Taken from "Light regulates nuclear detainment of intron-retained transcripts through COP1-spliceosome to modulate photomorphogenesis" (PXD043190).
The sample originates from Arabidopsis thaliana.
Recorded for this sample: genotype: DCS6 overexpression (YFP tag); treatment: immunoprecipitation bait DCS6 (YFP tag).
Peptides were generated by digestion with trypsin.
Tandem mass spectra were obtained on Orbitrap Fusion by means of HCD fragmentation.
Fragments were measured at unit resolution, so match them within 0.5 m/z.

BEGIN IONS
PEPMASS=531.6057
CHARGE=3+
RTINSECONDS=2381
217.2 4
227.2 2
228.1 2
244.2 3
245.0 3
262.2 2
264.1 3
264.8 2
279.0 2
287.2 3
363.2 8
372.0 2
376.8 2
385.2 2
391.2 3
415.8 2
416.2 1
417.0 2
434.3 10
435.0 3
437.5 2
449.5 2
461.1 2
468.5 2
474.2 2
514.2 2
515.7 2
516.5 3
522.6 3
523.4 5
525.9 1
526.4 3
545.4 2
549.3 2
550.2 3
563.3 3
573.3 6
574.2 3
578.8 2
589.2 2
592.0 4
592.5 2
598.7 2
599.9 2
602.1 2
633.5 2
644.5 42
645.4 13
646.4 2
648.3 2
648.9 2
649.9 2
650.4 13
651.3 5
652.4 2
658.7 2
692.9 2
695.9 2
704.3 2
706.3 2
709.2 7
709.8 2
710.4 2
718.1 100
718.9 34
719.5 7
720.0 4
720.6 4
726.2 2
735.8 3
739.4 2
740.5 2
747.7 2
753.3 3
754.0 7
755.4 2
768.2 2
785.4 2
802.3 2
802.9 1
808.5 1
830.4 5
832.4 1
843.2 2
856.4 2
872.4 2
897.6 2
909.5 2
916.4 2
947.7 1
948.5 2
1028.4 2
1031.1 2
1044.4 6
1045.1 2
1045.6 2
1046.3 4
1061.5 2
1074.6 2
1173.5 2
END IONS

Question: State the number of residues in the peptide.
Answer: Peptide length = 15 residues.

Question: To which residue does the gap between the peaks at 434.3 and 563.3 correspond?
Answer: Taking the difference yields 129.0, in agreement with glutamate (E), residue mass 129.0.

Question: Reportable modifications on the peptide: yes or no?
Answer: Negative.

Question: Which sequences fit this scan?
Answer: {"SAFSRPPSLSEATSR": 0.99}

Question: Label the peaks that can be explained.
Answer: 244.2 y2-H2O+; 262.2 y2+; 363.2 y3+; 434.3 y4+; 545.4 y5-H2O+; 563.3 y5+; 644.5 y12++; 650.4 y6+; 651.3 y6+ M+1; 718.1 y13++; 830.4 b8+; 1044.4 y10+

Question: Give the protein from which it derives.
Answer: PRA1 family protein B6 (PRA1B6, Q9LYQ4), residues 54 to 68; number of other genes with the same peptide: 1.